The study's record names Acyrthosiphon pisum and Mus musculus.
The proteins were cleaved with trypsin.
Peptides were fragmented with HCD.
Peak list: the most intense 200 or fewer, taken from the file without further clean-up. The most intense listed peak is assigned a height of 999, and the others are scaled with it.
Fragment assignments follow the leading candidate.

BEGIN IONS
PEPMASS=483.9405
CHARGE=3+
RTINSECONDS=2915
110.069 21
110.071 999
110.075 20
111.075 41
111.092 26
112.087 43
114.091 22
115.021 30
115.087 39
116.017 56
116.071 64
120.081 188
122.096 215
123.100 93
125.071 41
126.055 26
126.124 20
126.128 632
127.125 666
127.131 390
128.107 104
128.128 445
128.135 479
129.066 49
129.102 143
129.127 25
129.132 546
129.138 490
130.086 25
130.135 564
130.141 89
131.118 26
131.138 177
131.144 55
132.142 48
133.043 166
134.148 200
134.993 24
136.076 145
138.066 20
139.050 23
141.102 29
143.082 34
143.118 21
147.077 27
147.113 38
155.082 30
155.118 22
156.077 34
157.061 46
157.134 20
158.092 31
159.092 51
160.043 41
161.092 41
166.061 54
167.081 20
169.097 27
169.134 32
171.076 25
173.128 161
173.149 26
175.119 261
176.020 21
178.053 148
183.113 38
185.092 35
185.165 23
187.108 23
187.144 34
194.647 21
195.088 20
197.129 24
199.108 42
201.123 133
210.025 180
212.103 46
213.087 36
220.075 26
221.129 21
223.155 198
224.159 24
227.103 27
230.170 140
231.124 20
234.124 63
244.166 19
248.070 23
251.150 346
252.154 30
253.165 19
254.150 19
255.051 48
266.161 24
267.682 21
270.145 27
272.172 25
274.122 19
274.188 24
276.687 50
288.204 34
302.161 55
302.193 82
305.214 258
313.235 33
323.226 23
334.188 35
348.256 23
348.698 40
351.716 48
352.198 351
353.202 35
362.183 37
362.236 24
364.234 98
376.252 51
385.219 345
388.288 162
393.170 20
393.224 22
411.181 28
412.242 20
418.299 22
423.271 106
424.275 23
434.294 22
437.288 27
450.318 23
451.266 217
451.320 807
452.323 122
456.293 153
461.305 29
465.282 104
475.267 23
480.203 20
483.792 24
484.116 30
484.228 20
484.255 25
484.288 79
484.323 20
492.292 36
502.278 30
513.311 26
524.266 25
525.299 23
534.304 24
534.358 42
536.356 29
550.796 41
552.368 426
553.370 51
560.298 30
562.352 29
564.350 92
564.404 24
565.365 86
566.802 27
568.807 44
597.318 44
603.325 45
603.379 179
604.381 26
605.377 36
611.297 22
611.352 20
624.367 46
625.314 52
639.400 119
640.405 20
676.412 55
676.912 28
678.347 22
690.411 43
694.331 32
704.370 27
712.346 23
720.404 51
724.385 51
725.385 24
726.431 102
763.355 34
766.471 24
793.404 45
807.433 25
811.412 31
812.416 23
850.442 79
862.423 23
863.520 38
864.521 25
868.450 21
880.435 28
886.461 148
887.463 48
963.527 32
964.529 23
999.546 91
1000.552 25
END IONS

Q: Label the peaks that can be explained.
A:
110.071,H immonium
451.320,y1
127.125,reporter ion
126.128,reporter ion
130.135,reporter ion
129.132,reporter ion
129.138,reporter ion
128.135,reporter ion
128.128,reporter ion
552.368,y2
127.131,reporter ion
352.198,internal TLH
305.214,tag ion
451.266,b4
134.148,reporter ion
131.138,reporter ion
133.043,C(cam) immonium
173.128,a2
886.461,y5
201.123,b2
452.323,y1 iso1
639.400,y3
423.271,a4
465.282,internal TLHI
726.431,y4
364.234,internal LHI
564.350,b5
999.546,y6
130.141,reporter ion
131.144,reporter ion
724.385,b6
553.370,y2 iso1
276.687,y2^2
132.142,reporter ion
887.463,y5 iso1
793.404,b7-18
568.807,y7^2
534.358,y2-18
111.075,H immonium iso1
183.113,b2-18
334.188,internal TLH-18
353.202,internal TLH iso1
811.412,b7
560.298,y7-17^2
536.356,a5
880.435,b8-18
411.181,internal HIC[Carbamidomethyl]
129.127,reporter ion
524.266,internal LHIC[Carbamidomethyl]
1000.552,y6 iso1
725.385,b6 iso1
424.275,a4 iso1
812.416,b7 iso1
434.294,y1-17
267.682,y2-18^2
868.450,y5-18
640.405,y3 iso1
126.124,reporter ion

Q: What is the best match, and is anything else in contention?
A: VTLHIC[Carbamidomethyl]SSTK[TMTpro] 99%